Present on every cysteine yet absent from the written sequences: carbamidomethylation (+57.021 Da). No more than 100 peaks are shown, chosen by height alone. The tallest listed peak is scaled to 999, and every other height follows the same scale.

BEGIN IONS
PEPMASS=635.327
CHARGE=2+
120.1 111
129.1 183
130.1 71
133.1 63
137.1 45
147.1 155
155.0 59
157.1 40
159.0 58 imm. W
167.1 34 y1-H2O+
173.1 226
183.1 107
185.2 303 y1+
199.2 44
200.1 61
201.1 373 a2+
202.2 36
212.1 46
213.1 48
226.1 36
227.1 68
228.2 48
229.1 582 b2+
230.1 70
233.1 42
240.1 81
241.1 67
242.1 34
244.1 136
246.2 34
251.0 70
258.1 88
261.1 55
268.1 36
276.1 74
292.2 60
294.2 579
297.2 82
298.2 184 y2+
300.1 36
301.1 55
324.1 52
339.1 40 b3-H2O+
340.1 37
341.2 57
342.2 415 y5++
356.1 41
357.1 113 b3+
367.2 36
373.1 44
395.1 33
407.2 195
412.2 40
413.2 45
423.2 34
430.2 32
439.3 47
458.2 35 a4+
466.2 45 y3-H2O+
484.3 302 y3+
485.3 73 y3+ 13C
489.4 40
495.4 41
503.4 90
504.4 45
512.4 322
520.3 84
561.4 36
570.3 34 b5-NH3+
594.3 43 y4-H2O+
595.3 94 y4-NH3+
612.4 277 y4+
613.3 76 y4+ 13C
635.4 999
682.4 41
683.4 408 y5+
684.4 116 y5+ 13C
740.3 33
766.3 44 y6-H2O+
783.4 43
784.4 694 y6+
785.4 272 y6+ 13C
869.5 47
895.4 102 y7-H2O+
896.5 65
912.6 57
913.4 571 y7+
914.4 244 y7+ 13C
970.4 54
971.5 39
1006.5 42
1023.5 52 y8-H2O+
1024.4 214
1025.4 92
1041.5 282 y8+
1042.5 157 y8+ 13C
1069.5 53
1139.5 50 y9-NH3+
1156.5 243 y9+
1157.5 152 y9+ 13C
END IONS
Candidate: LDQETAQWLR[Label:13C(6)15N(4)]
Estimated confidence: 0.99
Runners-up: none close
Modified residues: a heavy SILAC label on R10
Formula: C49[13C]6H86N12[15N]4O18
Calculated monoisotopic mass: 1268.6389 Da
Bonds covered: 9 of 9
Protein: Phosphopentomutase (PGM2, Q96G03)
Residues: 15-24
Neutral mass: 1268.639 Da

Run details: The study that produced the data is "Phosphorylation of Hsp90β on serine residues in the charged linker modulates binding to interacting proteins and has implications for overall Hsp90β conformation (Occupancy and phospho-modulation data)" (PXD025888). The sample derives from Homo sapiens. Tandem mass spectra were obtained on Orbitrap Fusion. Fragment m/z values are accurate only to about 0.5.